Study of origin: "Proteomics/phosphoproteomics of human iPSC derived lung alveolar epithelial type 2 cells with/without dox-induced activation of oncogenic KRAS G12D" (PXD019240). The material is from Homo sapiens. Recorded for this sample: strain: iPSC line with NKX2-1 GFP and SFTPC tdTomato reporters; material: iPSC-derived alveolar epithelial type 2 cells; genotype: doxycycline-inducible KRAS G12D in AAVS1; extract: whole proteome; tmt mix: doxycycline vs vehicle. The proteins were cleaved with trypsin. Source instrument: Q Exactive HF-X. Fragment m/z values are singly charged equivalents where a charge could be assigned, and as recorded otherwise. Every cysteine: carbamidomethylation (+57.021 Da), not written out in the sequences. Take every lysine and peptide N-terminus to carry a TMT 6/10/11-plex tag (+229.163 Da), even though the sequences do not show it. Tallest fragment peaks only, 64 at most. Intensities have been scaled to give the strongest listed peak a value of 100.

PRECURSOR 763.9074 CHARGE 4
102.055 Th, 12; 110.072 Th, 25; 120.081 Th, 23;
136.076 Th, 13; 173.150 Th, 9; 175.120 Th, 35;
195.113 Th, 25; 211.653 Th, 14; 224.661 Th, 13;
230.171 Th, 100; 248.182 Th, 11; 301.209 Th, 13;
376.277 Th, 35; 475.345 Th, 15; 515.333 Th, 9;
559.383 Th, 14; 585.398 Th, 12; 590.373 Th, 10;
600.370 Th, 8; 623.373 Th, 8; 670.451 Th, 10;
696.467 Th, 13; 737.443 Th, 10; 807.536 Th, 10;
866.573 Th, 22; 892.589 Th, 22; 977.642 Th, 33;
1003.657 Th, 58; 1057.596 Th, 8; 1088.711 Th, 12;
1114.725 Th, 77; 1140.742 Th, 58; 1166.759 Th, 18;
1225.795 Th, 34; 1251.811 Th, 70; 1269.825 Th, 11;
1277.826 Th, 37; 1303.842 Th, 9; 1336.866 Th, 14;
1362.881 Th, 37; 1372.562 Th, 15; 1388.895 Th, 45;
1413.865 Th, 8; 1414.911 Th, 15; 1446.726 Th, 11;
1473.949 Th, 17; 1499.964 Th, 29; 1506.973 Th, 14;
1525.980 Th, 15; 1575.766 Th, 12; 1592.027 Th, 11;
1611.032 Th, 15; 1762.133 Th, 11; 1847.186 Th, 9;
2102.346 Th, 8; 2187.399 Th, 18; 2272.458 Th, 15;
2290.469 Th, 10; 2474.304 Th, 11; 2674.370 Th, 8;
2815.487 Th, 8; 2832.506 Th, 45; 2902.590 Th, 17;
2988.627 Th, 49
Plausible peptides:
1. M[+15.9949]EKEEMEEELGEKIEVLQR, weak
2. MEKEEM[+15.9949]EEELGEKIEVLQR, very weak
The fragments leave the site open.
Neutral mass: 3051.600 Da
Fragment assignments for the first candidate:
- 102.055: imm. E
- 175.120: y1
- 230.171: whole tag
- 515.333: y4
- 1057.596: b5-CH4SO
- 1114.725: y7
- 1413.865: y10
- 1446.726: b8-CH4SO
- 1575.766: b9-CH4SO
- 2474.304: b15-CH4SO